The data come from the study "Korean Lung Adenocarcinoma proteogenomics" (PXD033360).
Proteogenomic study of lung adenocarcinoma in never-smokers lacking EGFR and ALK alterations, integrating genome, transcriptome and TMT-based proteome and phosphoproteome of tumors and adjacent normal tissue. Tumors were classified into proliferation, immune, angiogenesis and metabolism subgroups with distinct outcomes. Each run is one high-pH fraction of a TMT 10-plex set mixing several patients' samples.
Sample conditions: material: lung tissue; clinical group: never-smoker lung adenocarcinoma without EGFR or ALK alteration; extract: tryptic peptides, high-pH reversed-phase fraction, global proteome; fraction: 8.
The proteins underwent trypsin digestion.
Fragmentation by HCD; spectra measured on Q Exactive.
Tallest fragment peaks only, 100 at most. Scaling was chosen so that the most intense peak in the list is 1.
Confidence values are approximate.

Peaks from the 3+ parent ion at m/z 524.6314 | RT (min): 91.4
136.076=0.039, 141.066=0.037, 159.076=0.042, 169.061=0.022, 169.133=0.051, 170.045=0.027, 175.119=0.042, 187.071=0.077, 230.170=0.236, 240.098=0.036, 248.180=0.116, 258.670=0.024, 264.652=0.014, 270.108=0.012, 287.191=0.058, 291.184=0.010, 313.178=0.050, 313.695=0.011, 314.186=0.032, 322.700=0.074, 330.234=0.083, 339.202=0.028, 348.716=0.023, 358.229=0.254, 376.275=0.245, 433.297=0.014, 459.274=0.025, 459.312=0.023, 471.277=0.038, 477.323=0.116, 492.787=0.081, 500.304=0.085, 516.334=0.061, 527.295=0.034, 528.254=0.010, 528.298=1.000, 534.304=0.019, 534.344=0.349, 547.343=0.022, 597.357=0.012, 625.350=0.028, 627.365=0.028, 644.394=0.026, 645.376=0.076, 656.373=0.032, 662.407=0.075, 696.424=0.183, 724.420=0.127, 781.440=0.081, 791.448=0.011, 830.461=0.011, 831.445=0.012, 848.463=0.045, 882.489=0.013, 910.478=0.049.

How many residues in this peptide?
It contains 12 residues.

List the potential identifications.
[TMT6plex]-GAP[Oxidation]GPVGEQGTK[TMT6plex]
Conf.: 0.90

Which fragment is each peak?
141.066 [int. GT-H2O] | 159.076 [int. GT] | 169.061 [int. GE-H2O] | 187.071 [int. GE] | 230.170 [tag ion] | 258.670 [y3-H2O^2] | 287.191 [b1] | 322.700 [y4-H2O^2] | 330.234 [a2] | 358.229 [b2] | 376.275 [y1] | 459.312 [y2-H2O] | 471.277 [b3] | 477.323 [y2] | 500.304 [a4] | 516.334 [y3-H2O] | 528.298 [b4] | 534.344 [y3] | 597.357 [a5] | 625.350 [b5] | 644.394 [y4-H2O] | 645.376 [y4-NH3] | 662.407 [y4] | 696.424 [a6] | 724.420 [b6] | 781.440 [b7] | 791.448 [y5] | 830.461 [y6-H2O] | 831.445 [y6-NH3] | 848.463 [y6] | 882.489 [a8] | 910.478 [b8]

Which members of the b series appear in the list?
b1, b2, b3, b4, b5, b6, b7 and b8.

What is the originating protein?
Collagen alpha-6(VI) chain (COL6A6, A6NMZ7), residues 1428 to 1439.

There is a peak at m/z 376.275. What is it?
m/z 376.275, ion y1, the last residue (K), charge 1+.